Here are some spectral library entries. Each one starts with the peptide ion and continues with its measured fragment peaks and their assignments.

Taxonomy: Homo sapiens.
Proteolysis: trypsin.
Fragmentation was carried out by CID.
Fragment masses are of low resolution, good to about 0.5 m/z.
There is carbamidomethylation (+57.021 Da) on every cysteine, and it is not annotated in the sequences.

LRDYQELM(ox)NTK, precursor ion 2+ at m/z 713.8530
362.2 1 y3+
385.3 2
445.3 1
477.2 1
509.3 1 y4+
548.3 2
558.4 1
608.7 1
622.4 3 y5+
640.8 2 b10++
646.5 1
660.5 1
664.1 1
669.4 1
673.1 8
674.0 2
676.4 3 b5+
682.0 100
683.5 3
687.5 1
695.6 2
696.5 5
704.8 6 parent-H2O++
705.5 6
805.4 6 b6+
806.5 1 b6+ iso1
821.1 2
822.1 1
918.5 6 b7+
919.5 1 b7+ iso1
950.5 3
1001.5 2
1042.5 2
1065.5 4 b8+
1110.5 2
1115.6 1
1157.6 2
1179.6 2 b9+
1280.7 2
How sure: 99%

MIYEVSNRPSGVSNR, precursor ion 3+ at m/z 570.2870
172.1 1
217.2 7 a2+
245.2 5 b2+
293.2 1
358.9 1
408.2 2 b3+
436.9 1
446.6 1
483.3 1
489.1 7
493.9 4 y9++
497.5 6 b8++
517.5 1
530.2 1
537.5 22 y10++
587.0 14 y11++
636.4 3 b5+
651.4 9 y12++
652.0 4
716.4 4 y7+
717.4 1 y7+ iso1
723.6 2
724.5 3
733.1 100 y13++
789.6 7 y14++
How sure: 99%